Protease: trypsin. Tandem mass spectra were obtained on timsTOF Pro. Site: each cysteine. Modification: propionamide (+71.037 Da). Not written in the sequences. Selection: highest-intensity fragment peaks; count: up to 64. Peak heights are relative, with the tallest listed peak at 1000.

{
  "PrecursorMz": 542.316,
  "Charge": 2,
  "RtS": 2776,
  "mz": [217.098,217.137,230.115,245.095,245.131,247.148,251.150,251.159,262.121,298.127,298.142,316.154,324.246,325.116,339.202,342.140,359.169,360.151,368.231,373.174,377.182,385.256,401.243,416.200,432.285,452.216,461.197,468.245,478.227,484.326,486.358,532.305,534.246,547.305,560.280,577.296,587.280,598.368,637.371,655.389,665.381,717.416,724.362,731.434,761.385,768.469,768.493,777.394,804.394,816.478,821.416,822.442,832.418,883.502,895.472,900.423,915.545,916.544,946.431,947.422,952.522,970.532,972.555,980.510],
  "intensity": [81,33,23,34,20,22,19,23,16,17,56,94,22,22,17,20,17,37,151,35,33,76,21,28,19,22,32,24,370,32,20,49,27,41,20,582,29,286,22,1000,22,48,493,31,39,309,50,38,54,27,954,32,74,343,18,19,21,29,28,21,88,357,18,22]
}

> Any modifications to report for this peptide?
No modification to report.

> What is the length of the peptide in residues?
Peptide length = 11 residues.

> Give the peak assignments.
[(385.256, "y(3)"), (484.326, "y(4)"), (598.368, "y(6)"), (655.389, "y(7)"), (768.469, "y(8)"), (883.502, "y(9)"), (970.532, "y(10)"), (316.154, "b(3)"), (368.231, "y(3)-NH3"), (952.522, "y(10)-H2O"), (298.142, "b(3)-H2O"), (468.245, "b(5)-H2O"), (373.174, "internal SDLG")]

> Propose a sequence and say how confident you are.
ISDLGGGVPLR
Confidence: firm